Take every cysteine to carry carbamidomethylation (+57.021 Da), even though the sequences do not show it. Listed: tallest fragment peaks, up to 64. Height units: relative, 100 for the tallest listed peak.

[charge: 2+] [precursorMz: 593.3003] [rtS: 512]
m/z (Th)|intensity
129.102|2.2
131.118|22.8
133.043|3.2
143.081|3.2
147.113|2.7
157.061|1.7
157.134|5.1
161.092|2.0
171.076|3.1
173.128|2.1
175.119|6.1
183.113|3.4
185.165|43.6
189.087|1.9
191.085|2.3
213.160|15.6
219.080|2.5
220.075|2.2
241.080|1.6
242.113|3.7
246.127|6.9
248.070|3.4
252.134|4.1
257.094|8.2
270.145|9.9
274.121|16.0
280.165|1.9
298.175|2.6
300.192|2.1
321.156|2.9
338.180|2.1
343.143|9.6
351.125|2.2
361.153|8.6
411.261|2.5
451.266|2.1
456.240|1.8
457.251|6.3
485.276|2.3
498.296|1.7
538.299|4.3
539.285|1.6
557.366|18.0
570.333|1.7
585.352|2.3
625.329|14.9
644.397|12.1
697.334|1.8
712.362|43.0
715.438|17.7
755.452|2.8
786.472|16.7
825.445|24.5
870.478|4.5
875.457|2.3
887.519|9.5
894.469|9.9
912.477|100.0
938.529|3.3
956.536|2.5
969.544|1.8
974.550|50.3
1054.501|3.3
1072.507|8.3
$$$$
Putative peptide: LCSLSSSLYR
Confidence in the match: 0.99
Formula: C50H84N14O17S
Calculated monoisotopic mass: 1184.5860 Da
Precursor error: +0.1 ppm
Share of listed intensity explained: 46%
Bond coverage: 9 of 9
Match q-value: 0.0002
Stretches of unproven order: none
Explained peaks: 133.043 immonium C(cam), 175.119 y1, 220.075 internal CS-CO, 246.127 a2, 248.070 internal CS, 274.121 b2, 321.156 y2-NH3, 338.180 y2, 343.143 b3-H2O, 361.153 b3, 451.266 y3, 538.299 y4, 625.329 y5, 712.362 y6, 825.445 y7, 894.469 y8-H2O, 912.477 y8, 1054.501 y9-H2O, 1072.507 y9

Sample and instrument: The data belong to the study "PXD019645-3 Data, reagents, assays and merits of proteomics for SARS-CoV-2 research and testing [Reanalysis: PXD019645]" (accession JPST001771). Digest: trypsin. Which instrument? Orbitrap Fusion Lumos.